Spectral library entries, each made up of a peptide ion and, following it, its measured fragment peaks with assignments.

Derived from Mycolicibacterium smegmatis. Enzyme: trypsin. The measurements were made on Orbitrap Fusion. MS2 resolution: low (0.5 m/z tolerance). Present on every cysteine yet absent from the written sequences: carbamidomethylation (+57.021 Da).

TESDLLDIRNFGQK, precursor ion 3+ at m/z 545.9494
-----
120.2|5 immonium F
129.2|27 y1-H2O
130.1|22
140.1|38
141.1|6
147.1|26 y1
157.1|7
159.1|12
167.1|5
168.0|17
170.0|6
175.1|11
185.2|18
186.2|6
187.1|5
199.2|6
201.2|9
203.1|100 a2
204.1|10
229.1|9
231.1|34 b2
239.1|5
240.2|4
257.1|5 y2-H2O
258.2|8 y2-NH3
288.1|5
294.3|5
316.2|27
332.2|11 y3
342.1|9
399.3|4
423.4|8
432.0|52 y7^2
489.2|7 y8^2
490.0|6
540.4|4
593.5|10 y10-H2O^2 or y5
602.4|19 y10^2
603.1|16
605.5|4
660.1|14 y11^2
688.4|5
695.1|9
703.7|59 y12^2
704.5|9
716.5|8
749.4|10 y6
759.1|7 y13-H2O^2
762.5|5
768.2|9 y13^2
845.4|5
849.5|5
862.6|18 y7
863.5|10 y7 M+1
960.5|10 y8-NH3
977.5|23 y8
978.6|10 y8 M+1
1074.7|5
1075.6|4
1090.6|13 y9
1131.7|5
1132.6|4
1259.7|6
1260.7|5
-----
Chance of being right: 0.99

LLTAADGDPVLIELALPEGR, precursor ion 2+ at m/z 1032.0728
-----
145.1|10
169.1|19
173.1|20
175.1|14 y1
183.1|7
187.2|9
197.2|18
199.2|41 a2
215.1|9 y2-NH3
217.2|17
227.1|48 b2
228.1|11
232.2|31 y2
233.2|11
244.1|25
245.2|13
268.1|10
286.2|8
310.2|37 b3-H2O
312.2|10
328.2|21 b3
357.2|17
359.2|28
369.2|9
371.2|11
381.2|28 b4-H2O
399.3|14 b4
423.4|9
441.2|15 y4-NH3
442.3|13
452.3|9 b5-H2O
458.3|100 y4
459.3|20 y4 M+1
470.2|8 b5
531.1|13
539.4|7
541.3|8
552.3|8
571.4|36 y5
572.4|18 y5 M+1
585.4|7 b6
626.4|11
642.4|29 y6 or b7
643.4|20
733.4|14
736.6|7
739.4|12 b8-H2O
755.5|22 y7
756.4|16
757.4|15 b8
884.5|35 y8
885.6|19 y8 M+1
997.5|31 y9
998.6|19 y9 M+1
1046.6|24
1047.7|13
1048.6|8
1110.7|26 y10
1111.6|17 y10 M+1
1145.7|9
1285.7|8
1306.8|93 y12
1307.8|87 y12 M+1
1308.8|15
-----
Chance of being right: 0.99

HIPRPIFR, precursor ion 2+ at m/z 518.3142
-----
129.1|9
130.1|3
138.0|7
149.0|6
157.1|2 y1-H2O
158.0|4
159.1|4
175.1|47 y1
178.2|10
199.4|3
206.1|3
212.1|4
217.2|3
223.2|100 a2
224.2|5
227.1|3
251.2|43 b2
253.2|10
254.1|8
281.1|13
286.2|5
288.3|8
299.1|10
345.0|6
353.6|3
358.2|2
368.2|4
385.2|16
393.3|49 y6^2
432.7|5
449.7|7
453.8|3
462.3|4
466.2|5
486.7|10
509.2|6
510.0|12
532.4|15 y4
571.2|4
583.3|2 b5-H2O
611.4|3
612.3|3
617.2|2
629.4|11
652.4|16
686.4|5 a6
706.4|6
725.5|9
734.4|8
743.4|8
751.5|9
767.4|17
768.5|63 y6-NH3
769.5|15 y6-NH3 M+1
785.5|28 y6
786.5|8 y6 M+1
833.6|11
834.5|7
861.5|5 b7
862.5|6
879.6|10
880.4|6
898.5|5 y7
906.4|5
-----
Chance of being right: 0.99

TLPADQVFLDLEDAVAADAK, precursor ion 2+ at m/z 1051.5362
-----
129.1|13 y1-H2O
141.1|22
143.1|7
147.1|11 y1
159.1|9
169.2|38
187.2|51 a2
200.2|9 y2-H2O
201.1|8
215.2|15 b2
218.2|39 y2
244.1|17
258.1|8
284.2|90 a3
285.2|11
301.1|32
315.1|11
316.2|8
333.2|17 y3
343.2|14
357.2|11
376.2|9
384.2|18
397.2|8
404.3|28 y4
412.2|100
413.2|27
429.2|10
475.3|66 y5
476.3|15 y5 M+1
483.3|30
493.4|9
494.3|17
511.3|60
512.3|18
544.3|10
574.4|24 y6
608.4|9 b6-H2O
630.3|12
643.3|9
645.4|28 y7
646.4|12 y7 M+1
657.3|9
658.3|24
659.3|11
707.4|9 b7-H2O
743.4|7 y8-NH3
760.4|24 y8
761.4|10 y8 M+1
804.5|8
886.5|11
889.4|18 y9
890.4|9 y9 M+1
903.6|10
944.7|9 y18^2
1002.5|23 y10
1003.5|15 y10 M+1
1117.6|35 y11
1118.5|28 y11 M+1
1230.6|30 y12
1231.6|26 y12 M+1
1377.7|35 y13
1378.7|32 y13 M+1
1379.7|10
-----
Chance of being right: 0.99